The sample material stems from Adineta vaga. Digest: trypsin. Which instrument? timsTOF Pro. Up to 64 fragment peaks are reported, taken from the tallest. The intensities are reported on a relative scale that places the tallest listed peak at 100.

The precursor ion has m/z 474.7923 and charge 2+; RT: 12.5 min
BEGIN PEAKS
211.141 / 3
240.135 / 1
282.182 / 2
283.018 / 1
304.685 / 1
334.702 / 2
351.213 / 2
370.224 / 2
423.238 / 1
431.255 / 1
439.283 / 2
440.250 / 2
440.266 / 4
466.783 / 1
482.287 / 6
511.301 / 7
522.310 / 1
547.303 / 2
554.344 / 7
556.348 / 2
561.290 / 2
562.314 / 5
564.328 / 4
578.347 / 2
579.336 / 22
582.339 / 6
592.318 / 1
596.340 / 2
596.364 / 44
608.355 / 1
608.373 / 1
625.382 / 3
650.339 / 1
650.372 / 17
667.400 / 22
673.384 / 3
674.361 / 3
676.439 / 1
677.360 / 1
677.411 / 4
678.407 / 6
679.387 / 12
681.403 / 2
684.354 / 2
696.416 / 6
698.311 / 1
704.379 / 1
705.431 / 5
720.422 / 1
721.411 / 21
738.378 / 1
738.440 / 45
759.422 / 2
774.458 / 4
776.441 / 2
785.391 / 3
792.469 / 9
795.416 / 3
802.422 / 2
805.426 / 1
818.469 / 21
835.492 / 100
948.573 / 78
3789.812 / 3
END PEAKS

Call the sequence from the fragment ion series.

For precursor m/z 474.7923 and charge 2+: neutral mass 947.570 Da.

y series (read from the C-terminus; start 19.018, water plus a proton):
y 596.364: +577.346 = an open gap
y 667.400: +71.036 = A
y 738.440: +71.040 = A
y 835.492: +97.052 = P
Delta mass, final y ion to intact peptide (MH+): 113.09 = L/I

With a proton (1.007) as the starting point, the b ladder from the N-terminus reads:
b 282.182: +281.175 = an open gap
b 677.411: +395.229 = an open gap
b 774.458: +97.047 = P
From the final b ion to the whole peptide (MH+ minus water): 156.11 = R

Joining the ladders at b 677.411 and y 596.364: 324.19 = an open gap

Result: LPAA[324.19]PR, incomplete where a mass is shown. I and L are not distinguished.

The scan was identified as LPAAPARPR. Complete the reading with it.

324.19 = PAR (calculated 324.191)
Whole peptide: calculated 947.566 Da, measured 947.570.

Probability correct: 99%
Assignments:
y5 596.364
y6 667.400
y7 738.440
y8 835.492
b3 282.182
b7 677.411
b8 774.458
y4-NH3 482.287
y5-NH3 579.336
y6-NH3 650.372
y7-NH3 721.411
y8-NH3 818.469
precursor 948.573
internal PAA 240.135
internal PAAPAR 564.328